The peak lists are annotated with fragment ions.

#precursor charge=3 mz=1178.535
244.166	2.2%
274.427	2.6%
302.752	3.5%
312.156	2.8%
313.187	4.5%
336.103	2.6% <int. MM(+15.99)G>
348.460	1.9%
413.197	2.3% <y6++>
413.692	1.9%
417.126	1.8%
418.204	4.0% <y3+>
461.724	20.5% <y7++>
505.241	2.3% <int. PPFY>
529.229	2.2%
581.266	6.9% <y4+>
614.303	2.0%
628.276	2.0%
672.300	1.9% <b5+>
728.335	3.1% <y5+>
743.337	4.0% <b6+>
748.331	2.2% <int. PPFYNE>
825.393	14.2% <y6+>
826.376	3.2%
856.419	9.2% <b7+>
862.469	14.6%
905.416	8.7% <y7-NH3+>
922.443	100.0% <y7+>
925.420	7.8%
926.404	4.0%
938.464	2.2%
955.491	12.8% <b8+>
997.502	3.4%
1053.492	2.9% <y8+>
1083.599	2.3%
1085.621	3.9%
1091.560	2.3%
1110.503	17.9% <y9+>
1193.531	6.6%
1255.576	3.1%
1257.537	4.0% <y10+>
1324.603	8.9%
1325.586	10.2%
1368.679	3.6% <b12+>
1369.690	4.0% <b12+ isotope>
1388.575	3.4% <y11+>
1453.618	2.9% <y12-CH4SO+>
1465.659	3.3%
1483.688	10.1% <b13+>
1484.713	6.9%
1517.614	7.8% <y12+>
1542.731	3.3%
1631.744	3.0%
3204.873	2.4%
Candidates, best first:
1. EIEHYALVGDQLDWTFVEMM(+15.99)GMPPFYNER	95%
Modified residues: oxidation on M20; Calculated monoisotopic mass: 3532.5778 Da; Explained intensity: 68%; Cleavages seen: 16 of 28; Order not shown by the fragments: E1-Y5, G9-L12, W14-V17, N27-R29

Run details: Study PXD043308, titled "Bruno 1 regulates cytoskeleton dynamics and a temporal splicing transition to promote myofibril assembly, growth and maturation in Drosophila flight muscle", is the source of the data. The sample was obtained from Drosophila melanogaster. Sample conditions: material: flight muscle. Protease for the digest: trypsin. Instrument: Q Exactive HF, HCD.